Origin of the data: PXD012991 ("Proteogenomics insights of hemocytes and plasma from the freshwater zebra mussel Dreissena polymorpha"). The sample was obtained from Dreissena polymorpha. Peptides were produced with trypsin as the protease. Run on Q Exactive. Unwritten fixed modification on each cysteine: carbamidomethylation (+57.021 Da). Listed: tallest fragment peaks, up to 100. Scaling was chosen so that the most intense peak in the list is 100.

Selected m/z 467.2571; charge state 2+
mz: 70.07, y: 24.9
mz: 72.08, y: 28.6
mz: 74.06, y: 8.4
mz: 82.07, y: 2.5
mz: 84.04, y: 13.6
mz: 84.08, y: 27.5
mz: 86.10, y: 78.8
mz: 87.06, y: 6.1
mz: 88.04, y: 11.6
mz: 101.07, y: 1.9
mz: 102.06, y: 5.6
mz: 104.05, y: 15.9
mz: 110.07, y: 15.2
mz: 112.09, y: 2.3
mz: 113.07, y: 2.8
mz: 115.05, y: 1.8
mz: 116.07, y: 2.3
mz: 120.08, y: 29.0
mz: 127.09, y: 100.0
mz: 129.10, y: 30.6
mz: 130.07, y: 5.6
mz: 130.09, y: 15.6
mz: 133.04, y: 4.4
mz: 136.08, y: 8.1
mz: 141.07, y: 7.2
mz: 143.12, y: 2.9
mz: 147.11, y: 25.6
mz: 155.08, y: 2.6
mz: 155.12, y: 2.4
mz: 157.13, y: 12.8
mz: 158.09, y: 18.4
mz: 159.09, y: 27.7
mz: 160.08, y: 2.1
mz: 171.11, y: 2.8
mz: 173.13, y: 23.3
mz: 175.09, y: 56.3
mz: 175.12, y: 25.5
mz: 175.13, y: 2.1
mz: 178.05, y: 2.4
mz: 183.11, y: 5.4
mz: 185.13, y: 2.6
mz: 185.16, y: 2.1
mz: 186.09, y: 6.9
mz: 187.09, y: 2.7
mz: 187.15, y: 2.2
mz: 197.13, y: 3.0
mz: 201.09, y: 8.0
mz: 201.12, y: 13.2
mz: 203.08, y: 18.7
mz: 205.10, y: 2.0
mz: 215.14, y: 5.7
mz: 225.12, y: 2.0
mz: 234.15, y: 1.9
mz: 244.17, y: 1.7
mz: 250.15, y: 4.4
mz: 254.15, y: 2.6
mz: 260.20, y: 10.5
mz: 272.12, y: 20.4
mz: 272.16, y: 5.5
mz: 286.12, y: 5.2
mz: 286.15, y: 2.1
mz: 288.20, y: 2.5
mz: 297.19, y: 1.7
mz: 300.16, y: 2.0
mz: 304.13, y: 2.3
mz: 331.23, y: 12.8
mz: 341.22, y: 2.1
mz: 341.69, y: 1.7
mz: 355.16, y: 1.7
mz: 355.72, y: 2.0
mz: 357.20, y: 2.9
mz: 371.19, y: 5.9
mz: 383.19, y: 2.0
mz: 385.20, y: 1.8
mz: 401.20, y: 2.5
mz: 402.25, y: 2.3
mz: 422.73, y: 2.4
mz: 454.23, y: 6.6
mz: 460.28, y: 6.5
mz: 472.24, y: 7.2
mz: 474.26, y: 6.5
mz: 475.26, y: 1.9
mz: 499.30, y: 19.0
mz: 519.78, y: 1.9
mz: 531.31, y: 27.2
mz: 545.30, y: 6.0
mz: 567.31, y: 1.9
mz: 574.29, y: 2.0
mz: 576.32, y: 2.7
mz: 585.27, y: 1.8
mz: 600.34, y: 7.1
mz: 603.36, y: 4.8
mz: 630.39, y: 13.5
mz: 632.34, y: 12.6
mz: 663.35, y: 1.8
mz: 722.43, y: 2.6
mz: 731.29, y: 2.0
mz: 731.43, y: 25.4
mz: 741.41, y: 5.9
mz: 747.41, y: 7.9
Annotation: 86.10 immonium L/I | 175.09 a2 | 129.10 y1-H2O | 72.08 immonium V | 84.08 immonium K-NH3 | 531.31 y5 | 147.11 y1 | 731.43 y7 | 272.12 int AEA | 203.08 b2 | 104.05 immonium M | 130.09 y1-NH3 | 84.04 immonium E-H2O | 630.39 y6 | 331.23 y3 | 260.20 y2 | 74.06 immonium T | 460.28 y4 | 371.19 int VAEA | 102.06 immonium E | 272.16 int TVA | 286.12 b3-H2O | 254.15 int TVA-H2O | 401.20 int TVAE | 422.73 y8-H2O++ | 304.13 b3 | 300.16 int VAE | 585.27 b6-H2O
Proposed sequence: AMTVAEAIK
How sure: near certain
Other candidates: n/a
Modified residues: none
Formula: C40H72N10O13S
Calculated mass: 932.5001 Da
Mass error: -0.5 ppm
Intensity explained: 47%
Protein match: formyltetrahydrofolate dehydrogenase (DPMN_000340, A0A9D4RPE9)
Protein positions: 1123-1131
Species: Dreissena polymorpha
Neutral mass: 932.500 Da
Residues the ladder does not order: A1-M2